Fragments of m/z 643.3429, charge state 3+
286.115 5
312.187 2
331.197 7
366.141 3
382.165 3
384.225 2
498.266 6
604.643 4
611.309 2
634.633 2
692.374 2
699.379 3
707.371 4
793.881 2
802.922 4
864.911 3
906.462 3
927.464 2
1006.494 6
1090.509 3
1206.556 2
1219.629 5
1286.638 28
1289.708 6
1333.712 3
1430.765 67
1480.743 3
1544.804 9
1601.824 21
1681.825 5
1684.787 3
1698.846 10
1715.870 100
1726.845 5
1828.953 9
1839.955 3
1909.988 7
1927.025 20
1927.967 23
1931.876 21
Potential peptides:
  VINGNPITIFQERDPSK (confidence 99%)
PTMs: none
Formula: C85H138N24O27
Precursor error: -4.9 ppm
Cleavages seen: 8 of 16
Termini: one end was not made by the enzyme
Stretches of unproven order: I7-I9, F10-D14, P15-K17
Ion assignments: 286.115: internal-NGN | 331.197: y(3)+ | 384.225: b(4)+ | 498.266: b(5)+ | 707.371: y(12)-NH3++ | 906.462: y(16)-NH3++ | 1006.494: y(8)+ | 1333.712: y(11)+ | 1430.765: y(12)+ | 1544.804: y(13)+ | 1601.824: y(14)+ | 1698.846: y(15)-NH3+ | 1715.870: y(15)+ | 1828.953: y(16)+

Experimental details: The sample originates from Homo sapiens. Sample conditions: strain: Caco-2; material: cells. The protein sample was treated with trypsin for digestion. The measurements were made on Q Exactive. Fragment peaks have been charge-reduced to 1+ wherever their charge could be determined.